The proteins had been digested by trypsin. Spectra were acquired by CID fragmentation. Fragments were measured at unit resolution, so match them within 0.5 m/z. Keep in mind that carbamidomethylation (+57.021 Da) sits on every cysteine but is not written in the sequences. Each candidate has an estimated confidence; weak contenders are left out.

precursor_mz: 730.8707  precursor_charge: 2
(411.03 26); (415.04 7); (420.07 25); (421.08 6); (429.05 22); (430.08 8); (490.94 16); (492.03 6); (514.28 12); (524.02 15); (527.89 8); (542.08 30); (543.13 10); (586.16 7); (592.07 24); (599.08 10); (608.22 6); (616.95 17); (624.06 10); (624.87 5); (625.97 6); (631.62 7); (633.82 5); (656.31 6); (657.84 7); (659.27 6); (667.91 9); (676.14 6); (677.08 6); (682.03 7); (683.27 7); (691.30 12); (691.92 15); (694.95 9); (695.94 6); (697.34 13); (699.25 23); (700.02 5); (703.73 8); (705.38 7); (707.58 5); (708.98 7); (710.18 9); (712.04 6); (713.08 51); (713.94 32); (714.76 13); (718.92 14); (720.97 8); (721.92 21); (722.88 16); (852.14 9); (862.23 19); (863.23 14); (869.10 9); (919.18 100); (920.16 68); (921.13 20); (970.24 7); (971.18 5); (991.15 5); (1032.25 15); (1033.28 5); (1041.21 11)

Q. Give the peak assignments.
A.
919.18 y10
920.16 y10+i
542.08 b5
411.03 b4-18
420.07 y4
592.07 y6
429.05 b4
721.92 precursor-18(2+)
862.23 y9
490.94 y5
524.02 b5-18
1032.25 y11
691.30 y7
1041.21 b11
543.13 b5+i
599.08 b6
869.10 b9
852.14 b9-17
430.08 b4+i
970.24 b10
492.03 y5+i
421.08 y4+i
1033.28 y11+i
971.18 b10+i

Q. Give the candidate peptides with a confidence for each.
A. EVEAIGGNVTASASR - near certain, 99%

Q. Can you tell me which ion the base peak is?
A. m/z 919.18 represents y10, namely the last 10 residues (GGNVTASASR), charge 1+.

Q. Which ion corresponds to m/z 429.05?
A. m/z 429.05 is b4: the first 4 residues (EVEA), charge 1+.